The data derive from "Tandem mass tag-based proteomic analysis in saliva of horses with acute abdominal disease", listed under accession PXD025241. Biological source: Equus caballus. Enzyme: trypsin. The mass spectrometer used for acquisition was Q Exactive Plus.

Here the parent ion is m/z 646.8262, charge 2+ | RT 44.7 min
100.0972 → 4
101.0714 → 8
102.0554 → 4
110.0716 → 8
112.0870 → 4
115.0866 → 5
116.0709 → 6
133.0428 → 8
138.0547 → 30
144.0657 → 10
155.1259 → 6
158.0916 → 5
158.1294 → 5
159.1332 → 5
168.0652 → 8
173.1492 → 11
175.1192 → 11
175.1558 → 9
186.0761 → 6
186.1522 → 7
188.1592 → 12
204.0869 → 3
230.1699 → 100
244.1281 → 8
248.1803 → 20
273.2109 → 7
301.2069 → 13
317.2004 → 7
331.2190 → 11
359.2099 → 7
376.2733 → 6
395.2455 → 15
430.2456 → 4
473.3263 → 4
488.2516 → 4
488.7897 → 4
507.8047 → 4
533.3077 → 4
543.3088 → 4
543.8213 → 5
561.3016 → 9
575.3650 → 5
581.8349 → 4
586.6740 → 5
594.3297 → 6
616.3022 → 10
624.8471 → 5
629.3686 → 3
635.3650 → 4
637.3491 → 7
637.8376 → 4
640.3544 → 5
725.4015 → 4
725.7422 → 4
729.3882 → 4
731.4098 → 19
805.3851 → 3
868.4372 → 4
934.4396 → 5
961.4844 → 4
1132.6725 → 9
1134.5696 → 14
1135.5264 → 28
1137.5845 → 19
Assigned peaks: y1 +R (175.1192); y6 (805.3851); y7 +E (934.4396); b1 +[TMT6plex]-E (359.2099); b2 +E (488.2516); b3 +Q (616.3022); b4 +I (729.3882); y1-17 (158.0916); a1 (331.2190); Imm-Q (101.0714); Imm-E (102.0554); Imm-R-17 (112.0870); Imm-C(cam) (133.0428); tag ion (230.1699)
Suggested sequence: [TMT6plex]-EEQIC[Carbamidomethyl]QTR (prob. 65%)